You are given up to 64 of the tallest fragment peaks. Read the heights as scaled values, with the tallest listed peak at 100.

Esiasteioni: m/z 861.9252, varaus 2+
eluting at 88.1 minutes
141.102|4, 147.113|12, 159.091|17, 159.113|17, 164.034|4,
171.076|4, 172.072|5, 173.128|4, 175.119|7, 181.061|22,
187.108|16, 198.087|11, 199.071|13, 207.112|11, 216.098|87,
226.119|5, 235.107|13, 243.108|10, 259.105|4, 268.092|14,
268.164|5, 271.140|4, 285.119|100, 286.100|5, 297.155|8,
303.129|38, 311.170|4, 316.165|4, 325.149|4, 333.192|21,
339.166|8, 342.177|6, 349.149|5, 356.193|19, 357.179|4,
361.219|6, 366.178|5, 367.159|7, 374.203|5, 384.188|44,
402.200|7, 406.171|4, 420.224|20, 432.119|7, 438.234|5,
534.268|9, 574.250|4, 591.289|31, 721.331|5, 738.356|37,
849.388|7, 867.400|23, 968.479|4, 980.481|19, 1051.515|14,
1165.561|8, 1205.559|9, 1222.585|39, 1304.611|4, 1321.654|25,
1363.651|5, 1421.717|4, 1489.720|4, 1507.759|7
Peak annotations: 147.113: y1; 159.091: imm W; 159.113: int SV-CO; 172.072: int GN; 187.108: int SV; 198.087: b2-H2O; 199.071: b2-NH3; 216.098: b2; 243.108: int GNA; 259.105: int GNS; 271.140: int VGN; 285.119: b3-H2O; 286.100: b3-NH3; 303.129: b3; 316.165: y2-NH3; 333.192: y2; 342.177: int VGNA; 356.193: int GNAL; 374.203: a4; 384.188: b4-H2O; 402.200: b4; 406.171: int FGNS; 420.224: y3; 534.268: y4; 591.289: y5; 721.331: y6-NH3; 738.356: y6; 849.388: y7-H2O; 867.400: y7; 980.481: y8; 1051.515: y9; 1165.561: y10; 1205.559: y11-NH3; 1222.585: y11; 1321.654: y12; 1507.759: y14
Candidate sequences:
* SQSVVGNALEFGNSWK - 0.99
Modified residues: none
Formula: C76H115N21O25
Calculated monoisotopic mass: 1721.8373 Da
Bonds covered: 14 of 15
Residues whose order the peaks leave open: S1-Q2

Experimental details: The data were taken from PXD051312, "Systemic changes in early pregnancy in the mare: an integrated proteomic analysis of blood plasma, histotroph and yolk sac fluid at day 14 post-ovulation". Sample from Equus caballus. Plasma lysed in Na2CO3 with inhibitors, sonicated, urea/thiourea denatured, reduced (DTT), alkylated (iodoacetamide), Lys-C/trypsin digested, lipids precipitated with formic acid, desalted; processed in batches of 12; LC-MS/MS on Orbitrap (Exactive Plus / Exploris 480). Cleaved with trypsin. Fragmentation | HCD.